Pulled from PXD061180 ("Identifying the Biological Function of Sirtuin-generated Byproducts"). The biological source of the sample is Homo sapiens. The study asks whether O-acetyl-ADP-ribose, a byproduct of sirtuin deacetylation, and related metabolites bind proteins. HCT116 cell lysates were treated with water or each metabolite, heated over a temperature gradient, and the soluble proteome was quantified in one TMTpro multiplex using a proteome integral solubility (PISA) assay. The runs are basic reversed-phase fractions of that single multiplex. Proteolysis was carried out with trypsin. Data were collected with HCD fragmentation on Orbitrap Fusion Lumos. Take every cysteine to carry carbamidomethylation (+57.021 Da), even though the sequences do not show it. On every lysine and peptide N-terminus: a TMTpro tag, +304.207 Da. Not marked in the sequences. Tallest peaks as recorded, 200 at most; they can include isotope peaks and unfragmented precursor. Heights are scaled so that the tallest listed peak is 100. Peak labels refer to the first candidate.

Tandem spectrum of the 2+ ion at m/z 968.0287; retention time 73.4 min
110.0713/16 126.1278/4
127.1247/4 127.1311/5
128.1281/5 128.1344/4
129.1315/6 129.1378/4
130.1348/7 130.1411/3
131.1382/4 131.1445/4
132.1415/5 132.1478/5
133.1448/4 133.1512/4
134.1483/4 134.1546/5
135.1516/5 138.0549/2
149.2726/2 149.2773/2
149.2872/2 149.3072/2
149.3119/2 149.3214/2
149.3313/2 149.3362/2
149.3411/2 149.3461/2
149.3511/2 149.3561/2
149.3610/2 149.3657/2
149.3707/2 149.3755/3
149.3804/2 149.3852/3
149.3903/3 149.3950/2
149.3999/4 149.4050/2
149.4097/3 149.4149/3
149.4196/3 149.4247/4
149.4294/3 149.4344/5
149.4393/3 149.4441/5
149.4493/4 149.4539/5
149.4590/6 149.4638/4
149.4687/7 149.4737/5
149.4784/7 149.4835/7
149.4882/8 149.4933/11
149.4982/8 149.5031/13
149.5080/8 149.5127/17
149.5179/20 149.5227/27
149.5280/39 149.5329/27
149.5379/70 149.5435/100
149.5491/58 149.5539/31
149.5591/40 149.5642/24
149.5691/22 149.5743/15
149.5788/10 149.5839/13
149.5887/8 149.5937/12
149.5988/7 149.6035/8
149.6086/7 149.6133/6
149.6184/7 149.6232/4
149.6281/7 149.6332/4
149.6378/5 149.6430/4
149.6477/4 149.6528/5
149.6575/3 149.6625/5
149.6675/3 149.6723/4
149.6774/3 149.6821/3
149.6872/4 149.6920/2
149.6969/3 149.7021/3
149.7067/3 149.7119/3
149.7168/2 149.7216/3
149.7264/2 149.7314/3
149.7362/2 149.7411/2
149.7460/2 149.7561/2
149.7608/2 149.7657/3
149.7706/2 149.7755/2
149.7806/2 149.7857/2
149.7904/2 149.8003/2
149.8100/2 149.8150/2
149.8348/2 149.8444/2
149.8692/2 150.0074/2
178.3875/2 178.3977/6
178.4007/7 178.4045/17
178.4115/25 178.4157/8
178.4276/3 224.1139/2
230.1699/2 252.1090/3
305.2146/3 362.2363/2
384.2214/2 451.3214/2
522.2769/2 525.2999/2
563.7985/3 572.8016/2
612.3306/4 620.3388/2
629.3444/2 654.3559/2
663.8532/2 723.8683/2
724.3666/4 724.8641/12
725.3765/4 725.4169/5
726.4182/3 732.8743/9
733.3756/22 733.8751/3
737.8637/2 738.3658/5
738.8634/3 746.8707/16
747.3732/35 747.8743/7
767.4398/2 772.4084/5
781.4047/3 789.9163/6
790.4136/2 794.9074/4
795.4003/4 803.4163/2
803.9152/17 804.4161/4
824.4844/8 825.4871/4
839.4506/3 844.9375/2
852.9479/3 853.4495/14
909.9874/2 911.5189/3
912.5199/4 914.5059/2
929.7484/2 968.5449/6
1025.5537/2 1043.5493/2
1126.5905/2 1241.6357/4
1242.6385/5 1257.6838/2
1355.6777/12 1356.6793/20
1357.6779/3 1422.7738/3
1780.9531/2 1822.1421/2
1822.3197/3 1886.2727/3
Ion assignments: nothing assigned
Possible peptides: not identified